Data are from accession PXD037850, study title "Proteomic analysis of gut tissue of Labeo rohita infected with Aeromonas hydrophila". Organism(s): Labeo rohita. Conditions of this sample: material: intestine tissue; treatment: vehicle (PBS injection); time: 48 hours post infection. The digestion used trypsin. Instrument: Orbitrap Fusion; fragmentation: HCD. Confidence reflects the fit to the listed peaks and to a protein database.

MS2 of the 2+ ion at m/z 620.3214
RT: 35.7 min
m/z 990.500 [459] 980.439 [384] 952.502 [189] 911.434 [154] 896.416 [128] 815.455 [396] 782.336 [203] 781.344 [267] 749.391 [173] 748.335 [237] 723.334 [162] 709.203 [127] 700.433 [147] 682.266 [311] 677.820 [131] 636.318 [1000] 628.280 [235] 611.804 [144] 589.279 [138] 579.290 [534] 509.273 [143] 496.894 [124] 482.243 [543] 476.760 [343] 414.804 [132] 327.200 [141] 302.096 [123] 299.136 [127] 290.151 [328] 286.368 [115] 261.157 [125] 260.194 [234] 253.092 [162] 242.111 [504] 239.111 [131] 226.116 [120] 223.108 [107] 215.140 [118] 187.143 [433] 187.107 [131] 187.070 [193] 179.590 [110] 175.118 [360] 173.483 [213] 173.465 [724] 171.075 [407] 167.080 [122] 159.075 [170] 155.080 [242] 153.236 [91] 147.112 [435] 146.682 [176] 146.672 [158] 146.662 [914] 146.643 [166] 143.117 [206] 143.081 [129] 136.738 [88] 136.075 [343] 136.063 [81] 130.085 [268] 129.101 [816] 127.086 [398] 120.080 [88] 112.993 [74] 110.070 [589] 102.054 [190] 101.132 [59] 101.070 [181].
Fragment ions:
y1: 147.112
y2: 260.194
y7: 700.433
y8: 815.455
y9: 952.502
y9 2+: 476.760
b2: 187.070
b7: 682.266
b8: 781.344
b10: 980.439
y1-H2O: 129.101
y1-NH3: 130.085
a2: 159.075
precursor-NH3 2+: 611.804
immonium Q: 101.070
immonium H: 110.070
Rank 1: DATHDAAVQALK - high, 99%
Calculated mass: 1238.6255 Da
Cleavages seen: 8 of 11
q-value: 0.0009
Order not shown by the fragments: D1-A2, Q9-A10